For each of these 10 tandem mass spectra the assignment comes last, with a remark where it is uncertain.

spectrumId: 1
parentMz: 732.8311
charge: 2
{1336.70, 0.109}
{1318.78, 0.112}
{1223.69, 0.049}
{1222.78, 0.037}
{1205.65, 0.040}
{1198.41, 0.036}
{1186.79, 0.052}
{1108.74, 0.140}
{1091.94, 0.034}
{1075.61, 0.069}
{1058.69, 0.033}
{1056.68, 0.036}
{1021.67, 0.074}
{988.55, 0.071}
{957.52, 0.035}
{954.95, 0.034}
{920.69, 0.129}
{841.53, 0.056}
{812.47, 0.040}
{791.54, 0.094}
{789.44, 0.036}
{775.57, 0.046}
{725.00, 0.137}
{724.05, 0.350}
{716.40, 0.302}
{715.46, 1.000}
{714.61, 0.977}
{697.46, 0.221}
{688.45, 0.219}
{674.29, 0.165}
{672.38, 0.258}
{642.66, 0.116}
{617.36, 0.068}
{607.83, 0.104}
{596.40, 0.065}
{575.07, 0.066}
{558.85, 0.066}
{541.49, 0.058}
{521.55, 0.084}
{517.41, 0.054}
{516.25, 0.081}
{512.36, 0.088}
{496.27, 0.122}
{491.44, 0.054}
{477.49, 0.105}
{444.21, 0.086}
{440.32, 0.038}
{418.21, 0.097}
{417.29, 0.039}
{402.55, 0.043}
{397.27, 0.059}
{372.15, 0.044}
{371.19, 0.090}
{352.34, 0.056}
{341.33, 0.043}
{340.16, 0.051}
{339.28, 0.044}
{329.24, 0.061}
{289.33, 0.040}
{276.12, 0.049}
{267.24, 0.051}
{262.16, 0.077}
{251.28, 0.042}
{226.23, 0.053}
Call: (cam)-ANNSTEDKASQDK
Reliability: 55%
Precursor neutral mass: 1463.648 Da
Fragment annotation:
  226.23 b2-NH3
  262.16 y2
  329.24 a3
  339.28 b3-H2O
  340.16 b3-NH3
  444.21 b4
  477.49 y4
  674.29 b6
  724.05 precursor-H2O 2+
  789.44 b7
  791.54 y7
  920.69 y8
  988.55 b9
  1021.67 y9
  1058.69 b10-NH3
  1075.61 b10
  1108.74 y10
  1205.65 y11-NH3
  1222.78 y11
  1318.78 b12
  1336.70 y12

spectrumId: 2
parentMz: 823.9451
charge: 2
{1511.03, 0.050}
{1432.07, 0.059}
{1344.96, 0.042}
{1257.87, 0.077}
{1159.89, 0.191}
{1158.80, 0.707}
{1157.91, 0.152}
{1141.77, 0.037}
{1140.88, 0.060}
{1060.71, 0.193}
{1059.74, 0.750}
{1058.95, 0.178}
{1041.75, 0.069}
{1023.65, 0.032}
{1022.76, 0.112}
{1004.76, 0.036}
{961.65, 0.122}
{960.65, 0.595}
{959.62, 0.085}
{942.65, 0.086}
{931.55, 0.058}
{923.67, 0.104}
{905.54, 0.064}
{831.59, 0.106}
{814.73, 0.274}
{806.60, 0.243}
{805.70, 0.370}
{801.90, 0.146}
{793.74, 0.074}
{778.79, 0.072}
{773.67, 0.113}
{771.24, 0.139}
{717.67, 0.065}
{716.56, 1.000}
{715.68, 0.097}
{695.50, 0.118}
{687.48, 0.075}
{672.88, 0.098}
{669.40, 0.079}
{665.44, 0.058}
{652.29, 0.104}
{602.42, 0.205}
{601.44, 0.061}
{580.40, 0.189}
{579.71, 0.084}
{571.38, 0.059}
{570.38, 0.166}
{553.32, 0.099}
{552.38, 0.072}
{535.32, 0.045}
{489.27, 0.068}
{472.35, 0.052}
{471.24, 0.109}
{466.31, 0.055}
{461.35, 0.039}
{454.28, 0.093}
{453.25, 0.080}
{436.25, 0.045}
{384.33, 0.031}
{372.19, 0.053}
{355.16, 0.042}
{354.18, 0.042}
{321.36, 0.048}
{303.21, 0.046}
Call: K(+8)TNSSVVVEDNPAIR(+10)
Reliability: 40%
Precursor neutral mass: 1645.876 Da
Fragment annotation:
  466.31 y4
  580.40 y5
  695.50 y6
  805.70 b8-H2O
  905.54 y8-H2O
  923.67 y8
  1004.76 y9-H2O
  1022.76 y9
  1023.65 y9 isotope
  1511.03 y14

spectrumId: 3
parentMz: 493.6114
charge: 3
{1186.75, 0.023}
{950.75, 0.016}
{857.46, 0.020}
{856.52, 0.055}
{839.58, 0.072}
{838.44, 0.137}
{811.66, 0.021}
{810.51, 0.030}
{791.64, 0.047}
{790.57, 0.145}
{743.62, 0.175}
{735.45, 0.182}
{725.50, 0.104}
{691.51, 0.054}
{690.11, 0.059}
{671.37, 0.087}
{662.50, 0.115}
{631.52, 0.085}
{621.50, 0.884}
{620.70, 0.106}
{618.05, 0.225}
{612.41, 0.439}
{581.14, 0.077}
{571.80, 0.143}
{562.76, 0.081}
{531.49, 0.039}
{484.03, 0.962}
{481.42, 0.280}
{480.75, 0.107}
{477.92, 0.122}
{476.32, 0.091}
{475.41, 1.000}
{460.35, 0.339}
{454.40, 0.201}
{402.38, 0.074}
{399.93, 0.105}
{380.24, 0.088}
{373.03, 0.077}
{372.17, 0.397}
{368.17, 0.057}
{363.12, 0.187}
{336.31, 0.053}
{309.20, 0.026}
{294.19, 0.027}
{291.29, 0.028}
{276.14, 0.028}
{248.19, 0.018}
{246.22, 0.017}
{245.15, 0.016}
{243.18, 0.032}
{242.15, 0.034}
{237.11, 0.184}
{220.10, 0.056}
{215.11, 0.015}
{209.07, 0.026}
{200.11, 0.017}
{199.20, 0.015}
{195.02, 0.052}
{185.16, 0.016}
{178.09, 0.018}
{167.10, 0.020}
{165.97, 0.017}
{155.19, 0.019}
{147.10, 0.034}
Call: VC(cam)LANLLR(+10)IC(cam)AR(+10)
Reliability: 90%
Modifications: carbamidomethylation on C2, a heavy SILAC label on R8, carbamidomethylation on C10 and a heavy SILAC label on R12 | Matched intensity: 20% | Source protein: Fructose-1,6-bisphosphatase class 3 (fbp, A6QK04) | Precursor neutral mass: 1477.812 Da | Residues whose order the peaks leave open: V1-L6, L7-R8, I9-C10
Fragment annotation:
  185.16 y1
  242.15 b2-H2O
  336.31 b6 2+
  475.41 b8 2+
  612.41 b10 2+
  671.37 b6

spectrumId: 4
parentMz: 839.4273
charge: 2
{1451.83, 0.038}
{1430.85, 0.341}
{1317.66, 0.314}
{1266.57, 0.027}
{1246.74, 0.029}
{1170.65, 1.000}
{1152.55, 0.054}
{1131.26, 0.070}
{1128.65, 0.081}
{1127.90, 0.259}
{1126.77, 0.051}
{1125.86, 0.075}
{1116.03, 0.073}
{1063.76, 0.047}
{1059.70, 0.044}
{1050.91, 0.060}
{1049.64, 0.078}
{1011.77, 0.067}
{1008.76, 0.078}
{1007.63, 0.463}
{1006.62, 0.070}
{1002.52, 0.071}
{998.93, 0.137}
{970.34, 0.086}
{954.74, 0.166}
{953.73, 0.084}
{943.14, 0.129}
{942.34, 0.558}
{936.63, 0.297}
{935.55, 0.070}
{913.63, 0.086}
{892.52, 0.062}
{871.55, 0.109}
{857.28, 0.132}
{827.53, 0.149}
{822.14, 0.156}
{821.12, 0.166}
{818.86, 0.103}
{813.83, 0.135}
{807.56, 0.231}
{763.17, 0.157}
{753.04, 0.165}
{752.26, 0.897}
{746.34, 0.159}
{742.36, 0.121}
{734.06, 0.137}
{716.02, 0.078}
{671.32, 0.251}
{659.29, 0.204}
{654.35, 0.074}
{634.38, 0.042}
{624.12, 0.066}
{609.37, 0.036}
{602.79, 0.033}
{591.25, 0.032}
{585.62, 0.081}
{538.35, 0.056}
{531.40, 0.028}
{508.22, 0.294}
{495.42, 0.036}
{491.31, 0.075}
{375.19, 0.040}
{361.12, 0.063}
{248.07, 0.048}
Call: ILTDK(+8)EVEAYFIND
Reliability: 99%
Modifications: a heavy SILAC label on K5 | Matched intensity: 45% | Source protein: Peptide deformylase-like (SAV1215, P63921) | Precursor neutral mass: 1676.840 Da | Residues whose order the peaks leave open: T3-E6, N13-D14
Fragment annotation:
  248.07 y2
  361.12 y3
  491.31 y4-NH3
  508.22 y4
  609.37 y10-H2O 2+
  654.35 y5-NH3
  659.29 b11 2+
  671.32 y5
  716.02 b12 2+
  742.36 y6
  807.56 b7
  871.55 y7
  936.63 b8
  970.34 y8
  1007.63 b9
  1008.76 b9 isotope
  1152.55 b10-H2O
  1170.65 b10
  1317.66 b11
  1430.85 b12
  1451.83 y12

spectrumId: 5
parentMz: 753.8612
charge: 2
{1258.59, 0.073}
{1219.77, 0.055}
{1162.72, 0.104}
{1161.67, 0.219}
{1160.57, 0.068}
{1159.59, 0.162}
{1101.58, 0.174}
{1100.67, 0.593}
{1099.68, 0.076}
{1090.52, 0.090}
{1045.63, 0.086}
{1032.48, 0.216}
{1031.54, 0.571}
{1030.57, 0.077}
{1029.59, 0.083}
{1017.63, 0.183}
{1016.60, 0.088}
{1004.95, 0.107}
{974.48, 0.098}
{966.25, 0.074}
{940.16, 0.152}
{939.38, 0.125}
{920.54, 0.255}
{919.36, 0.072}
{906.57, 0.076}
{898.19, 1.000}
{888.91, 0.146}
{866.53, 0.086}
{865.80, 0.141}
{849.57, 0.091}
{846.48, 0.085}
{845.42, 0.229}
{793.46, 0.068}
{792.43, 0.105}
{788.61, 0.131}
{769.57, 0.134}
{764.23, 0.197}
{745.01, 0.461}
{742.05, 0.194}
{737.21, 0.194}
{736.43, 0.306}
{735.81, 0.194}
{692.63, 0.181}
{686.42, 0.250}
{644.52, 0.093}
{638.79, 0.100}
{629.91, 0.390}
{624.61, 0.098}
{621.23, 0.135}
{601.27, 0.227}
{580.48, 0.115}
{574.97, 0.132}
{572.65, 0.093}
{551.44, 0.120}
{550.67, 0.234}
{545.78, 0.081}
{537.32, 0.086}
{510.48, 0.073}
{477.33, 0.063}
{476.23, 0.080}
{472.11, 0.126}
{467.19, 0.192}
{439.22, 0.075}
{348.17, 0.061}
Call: TFVQGEMIETDAR(+10)
Reliability: 99%
Modifications: a heavy SILAC label on R13 | Matched intensity: 30% | Source protein: Capsular polysaccharide biosynthesis protein CapO (capO, A0A0H3K6C8) | Precursor neutral mass: 1505.708 Da | Residues whose order the peaks leave open: T1-F2, M7-I8, T10-R13
Fragment annotation:
  348.17 b3
  472.11 y4
  476.23 b4
  580.48 y10 2+
  601.27 y5
  629.91 y11 2+
  745.01 precursor-H2O 2+
  845.42 y7
  846.48 y7 isotope
  906.57 b8
  974.48 y8
  1017.63 b9-H2O
  1031.54 y9
  1032.48 y9 isotope
  1159.59 y10
  1160.57 y10 isotope
  1258.59 y11

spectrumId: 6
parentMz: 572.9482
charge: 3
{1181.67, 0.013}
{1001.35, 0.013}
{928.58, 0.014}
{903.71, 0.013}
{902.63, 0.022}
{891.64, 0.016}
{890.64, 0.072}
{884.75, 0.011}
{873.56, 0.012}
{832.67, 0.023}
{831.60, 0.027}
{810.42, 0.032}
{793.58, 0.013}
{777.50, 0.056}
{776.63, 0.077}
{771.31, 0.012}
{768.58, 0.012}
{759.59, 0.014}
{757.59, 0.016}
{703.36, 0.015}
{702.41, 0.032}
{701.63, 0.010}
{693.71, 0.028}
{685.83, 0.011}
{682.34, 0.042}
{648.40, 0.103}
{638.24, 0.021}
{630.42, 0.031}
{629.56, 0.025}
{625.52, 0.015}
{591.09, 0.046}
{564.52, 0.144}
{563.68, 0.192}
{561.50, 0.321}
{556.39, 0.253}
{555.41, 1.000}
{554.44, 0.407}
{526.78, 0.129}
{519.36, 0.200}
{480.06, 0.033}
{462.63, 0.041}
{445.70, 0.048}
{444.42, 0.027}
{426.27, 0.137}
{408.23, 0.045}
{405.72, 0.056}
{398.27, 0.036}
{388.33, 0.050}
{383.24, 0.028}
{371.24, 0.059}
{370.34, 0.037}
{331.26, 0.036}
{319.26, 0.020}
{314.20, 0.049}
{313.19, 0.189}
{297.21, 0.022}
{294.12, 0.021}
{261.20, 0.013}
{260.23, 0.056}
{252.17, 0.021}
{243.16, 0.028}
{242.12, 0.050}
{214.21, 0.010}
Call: LFEESNEDVVEIQR(+10)
Reliability: 70%
Precursor neutral mass: 1715.823 Da
Fragment annotation:
  313.19 y2
  408.23 y3-H2O
  426.27 y3
  519.36 b4
  555.41 y4
  702.41 b6-H2O
  703.36 b6-H2O isotope

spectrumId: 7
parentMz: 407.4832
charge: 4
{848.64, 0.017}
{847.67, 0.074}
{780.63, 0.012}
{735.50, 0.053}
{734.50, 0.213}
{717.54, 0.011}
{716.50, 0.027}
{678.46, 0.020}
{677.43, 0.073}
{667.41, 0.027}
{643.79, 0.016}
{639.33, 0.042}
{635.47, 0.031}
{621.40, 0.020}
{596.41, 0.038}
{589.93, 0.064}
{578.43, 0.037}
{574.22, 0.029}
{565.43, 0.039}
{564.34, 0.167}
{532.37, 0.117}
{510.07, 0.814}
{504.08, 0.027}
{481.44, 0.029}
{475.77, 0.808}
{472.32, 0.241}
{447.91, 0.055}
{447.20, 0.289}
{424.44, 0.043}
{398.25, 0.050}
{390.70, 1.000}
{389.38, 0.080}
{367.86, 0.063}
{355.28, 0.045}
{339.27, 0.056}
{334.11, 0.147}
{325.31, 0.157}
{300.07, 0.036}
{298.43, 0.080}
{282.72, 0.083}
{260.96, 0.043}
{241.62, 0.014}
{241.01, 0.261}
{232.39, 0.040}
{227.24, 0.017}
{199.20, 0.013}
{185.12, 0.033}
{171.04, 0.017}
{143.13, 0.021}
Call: VIHVDLGIIADC(cam)K(+8)R(+10)
Reliability: 99%
Modifications: carbamidomethylation on C12, a heavy SILAC label on K13 and a heavy SILAC label on R14 | Matched intensity: 80% | Source protein: Acetolactate synthase (ilvB, A0A0H3K9N7) | Precursor neutral mass: 1625.904 Da | Residues whose order the peaks leave open: I2-H3, C12-R14
Fragment annotation:
  241.01 y3 2+
  282.72 b5 2+
  334.11 y5 2+
  339.27 b6 2+
  367.86 b7 2+
  390.70 y6 2+
  424.44 b8 2+
  447.20 y7 2+
  475.77 y8 2+
  510.07 y13 3+
  532.37 y9 2+
  564.34 b5
  565.43 b5 isotope
  589.93 y10 2+
  596.41 y4
  639.33 y11 2+
  667.41 y5
  677.43 b6
  678.46 b6 isotope
  716.50 b7-H2O
  717.54 b7-H2O isotope
  734.50 b7
  735.50 b7 isotope
  847.67 b8
  848.64 b8 isotope

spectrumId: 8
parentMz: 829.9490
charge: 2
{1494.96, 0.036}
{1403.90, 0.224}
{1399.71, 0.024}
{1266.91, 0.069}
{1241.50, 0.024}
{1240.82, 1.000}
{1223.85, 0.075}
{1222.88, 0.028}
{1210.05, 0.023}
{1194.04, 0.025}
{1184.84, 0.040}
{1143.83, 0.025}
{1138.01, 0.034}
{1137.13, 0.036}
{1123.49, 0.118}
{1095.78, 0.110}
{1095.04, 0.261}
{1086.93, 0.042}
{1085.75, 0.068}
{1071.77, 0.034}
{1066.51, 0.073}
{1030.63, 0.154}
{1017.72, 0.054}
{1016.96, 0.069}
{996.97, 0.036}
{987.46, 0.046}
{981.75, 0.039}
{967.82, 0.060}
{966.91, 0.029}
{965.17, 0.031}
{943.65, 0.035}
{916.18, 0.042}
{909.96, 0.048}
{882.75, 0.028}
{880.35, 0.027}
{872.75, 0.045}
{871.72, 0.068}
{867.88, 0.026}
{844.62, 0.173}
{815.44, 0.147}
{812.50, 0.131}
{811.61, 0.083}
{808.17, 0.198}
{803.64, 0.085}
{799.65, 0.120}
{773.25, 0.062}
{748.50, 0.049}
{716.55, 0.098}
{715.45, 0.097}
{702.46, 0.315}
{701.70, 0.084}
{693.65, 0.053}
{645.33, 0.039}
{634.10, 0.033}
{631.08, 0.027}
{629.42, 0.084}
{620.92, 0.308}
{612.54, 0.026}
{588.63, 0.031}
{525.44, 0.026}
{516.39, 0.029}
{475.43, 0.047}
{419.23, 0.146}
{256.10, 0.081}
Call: (+26)-TQYPLWQQLNTLK
Reliability: 85%
Modifications: an acetaldehyde adduct on the N-terminus | Matched intensity: 52% | Source protein: Uncharacterized protein (NWMN_0347, A0A0H3K6W6) | Precursor neutral mass: 1657.883 Da | Residues whose order the peaks leave open: T1-Q2, Q8-L9, N10-T11, L12-K13
Fragment annotation:
  256.10 b2
  419.23 b3
  475.43 y4
  516.39 b4
  620.92 y10 2+
  629.42 b5
  702.46 y11 2+
  716.55 y6
  815.44 b6
  844.62 y7
  943.65 b7
  1030.63 y8
  1143.83 y9
  1222.88 y10-H2O
  1223.85 y10-NH3
  1240.82 y10
  1399.71 b11
  1403.90 y11
  1494.96 b12-H2O

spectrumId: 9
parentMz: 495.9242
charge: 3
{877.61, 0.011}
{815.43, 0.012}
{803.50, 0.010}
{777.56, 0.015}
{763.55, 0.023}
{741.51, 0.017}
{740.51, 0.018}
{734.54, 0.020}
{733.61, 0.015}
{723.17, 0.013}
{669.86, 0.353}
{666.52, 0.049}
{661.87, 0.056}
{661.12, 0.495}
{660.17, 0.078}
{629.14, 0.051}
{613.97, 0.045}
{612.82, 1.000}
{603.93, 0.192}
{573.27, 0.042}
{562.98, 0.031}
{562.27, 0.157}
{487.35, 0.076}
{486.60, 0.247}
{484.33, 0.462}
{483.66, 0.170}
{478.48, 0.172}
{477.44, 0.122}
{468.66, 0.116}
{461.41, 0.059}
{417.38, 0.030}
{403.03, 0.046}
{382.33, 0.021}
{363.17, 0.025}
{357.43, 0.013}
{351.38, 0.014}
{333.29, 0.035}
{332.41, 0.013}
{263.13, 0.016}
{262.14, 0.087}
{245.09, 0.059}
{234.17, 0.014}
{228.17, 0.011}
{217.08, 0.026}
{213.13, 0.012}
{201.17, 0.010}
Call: FNTEVTENLM(ox)K(+8)K(+8)
Reliability: 85%
Modifications: oxidation on M10, a heavy SILAC label on K11 and a heavy SILAC label on K12 | Matched intensity: 57% | Source protein: Large ribosomal subunit protein uL5 (rplE, A6QJ80) | Precursor neutral mass: 1484.751 Da | Residues whose order the peaks leave open: E4-E7, L9-K11
Fragment annotation:
  245.09 b2-NH3
  262.14 b2
  333.29 y5 2+
  363.17 b3
  468.66 b8 2+
  562.27 y9 2+
  573.27 b5-H2O
  603.93 y10-H2O 2+
  612.82 y10 2+
  661.12 y11-H2O 2+
  666.52 b11 2+
  669.86 y11 2+

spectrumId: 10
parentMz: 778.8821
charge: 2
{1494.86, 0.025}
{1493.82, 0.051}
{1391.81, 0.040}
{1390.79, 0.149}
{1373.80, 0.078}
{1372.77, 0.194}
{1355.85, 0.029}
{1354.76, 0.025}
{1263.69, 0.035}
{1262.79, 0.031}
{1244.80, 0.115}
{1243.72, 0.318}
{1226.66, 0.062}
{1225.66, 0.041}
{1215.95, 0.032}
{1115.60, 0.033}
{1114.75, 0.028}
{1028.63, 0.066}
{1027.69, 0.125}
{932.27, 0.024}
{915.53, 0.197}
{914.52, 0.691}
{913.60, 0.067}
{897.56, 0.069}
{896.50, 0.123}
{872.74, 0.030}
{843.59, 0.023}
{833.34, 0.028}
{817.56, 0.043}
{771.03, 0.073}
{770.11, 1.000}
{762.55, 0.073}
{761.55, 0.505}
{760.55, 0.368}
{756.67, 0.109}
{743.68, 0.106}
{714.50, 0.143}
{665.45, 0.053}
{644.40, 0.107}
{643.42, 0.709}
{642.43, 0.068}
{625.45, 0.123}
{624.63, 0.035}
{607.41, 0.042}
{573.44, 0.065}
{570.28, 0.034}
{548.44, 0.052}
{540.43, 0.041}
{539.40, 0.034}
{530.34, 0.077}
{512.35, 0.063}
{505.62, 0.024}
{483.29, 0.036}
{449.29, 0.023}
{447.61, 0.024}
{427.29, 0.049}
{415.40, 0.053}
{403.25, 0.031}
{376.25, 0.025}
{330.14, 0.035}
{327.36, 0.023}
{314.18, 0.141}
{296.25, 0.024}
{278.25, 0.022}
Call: R(+10)QIYNNDISEER(+10)
Reliability: 99%
Modifications: a heavy SILAC label on R1 and a heavy SILAC label on R12 | Matched intensity: 63% | Source protein: Uncharacterized protein (NWMN_0969, A0A0H3KFQ4) | Precursor neutral mass: 1555.750 Da | Residues whose order the peaks leave open: I3-D7
Fragment annotation:
  278.25 b2-NH3
  296.25 y2-H2O
  314.18 y2
  512.35 y4-H2O
  530.34 y4
  625.45 y5-H2O
  643.42 y5
  644.40 y5 isotope
  770.11 precursor-H2O 2+
  896.50 b7-H2O
  914.52 b7
  915.53 b7 isotope
  1027.69 b8
  1028.63 b8 isotope
  1114.75 b9
  1225.66 b10-H2O
  1226.66 b10-NH3
  1243.72 b10
  1244.80 b10 isotope
  1262.79 y10
  1354.76 b11-H2O
  1355.85 b11-NH3
  1372.77 b11
  1390.79 y11
  1391.81 y11 isotope

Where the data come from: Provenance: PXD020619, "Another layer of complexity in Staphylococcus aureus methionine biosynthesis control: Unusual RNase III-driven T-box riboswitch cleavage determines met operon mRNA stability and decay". Sample organism: Staphylococcus aureus subsp. aureus str. Newman. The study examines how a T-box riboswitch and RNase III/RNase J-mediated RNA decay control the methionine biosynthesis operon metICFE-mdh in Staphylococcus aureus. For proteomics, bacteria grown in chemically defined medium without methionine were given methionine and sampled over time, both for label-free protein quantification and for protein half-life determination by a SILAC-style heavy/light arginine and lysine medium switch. The proteins had been digested by trypsin. Fragment tolerance: 0.5 m/z.